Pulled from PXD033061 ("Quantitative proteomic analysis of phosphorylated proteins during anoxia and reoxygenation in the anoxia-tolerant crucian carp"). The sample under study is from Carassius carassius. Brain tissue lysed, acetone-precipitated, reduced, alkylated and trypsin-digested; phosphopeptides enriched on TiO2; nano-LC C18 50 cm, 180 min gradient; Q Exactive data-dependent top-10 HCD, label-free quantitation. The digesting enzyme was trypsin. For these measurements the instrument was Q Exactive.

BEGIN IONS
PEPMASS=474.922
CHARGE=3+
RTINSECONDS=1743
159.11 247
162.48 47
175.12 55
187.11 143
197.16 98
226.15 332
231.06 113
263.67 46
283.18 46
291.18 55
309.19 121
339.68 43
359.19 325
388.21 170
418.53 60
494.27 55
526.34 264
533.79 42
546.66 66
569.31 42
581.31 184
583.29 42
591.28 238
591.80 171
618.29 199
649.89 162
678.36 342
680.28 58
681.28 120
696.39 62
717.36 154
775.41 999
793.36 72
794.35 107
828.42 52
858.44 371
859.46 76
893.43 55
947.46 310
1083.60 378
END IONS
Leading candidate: KIPKT[+79.9663]PPSTFAR
Confidence: firm, 99%
Modifications: phosphorylation on T5; Elemental formula: C62H104N17O19P; Matched intensity: 49%; Backbone bonds with an ion: 6 of 11; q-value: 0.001; Order taken from the database: K1-I2, P3-T5, T9-A11
Interpreted peaks:
m/z 175.12: y1
m/z 494.27: y4
m/z 581.31: y5
m/z 678.36: y6
m/z 339.68: y6^2
m/z 775.41: y7
m/z 388.21: y7^2
m/z 591.28: y10^2
m/z 858.44: y8-H3PO4
m/z 1083.60: y10-H3PO4
m/z 226.15: int(PK)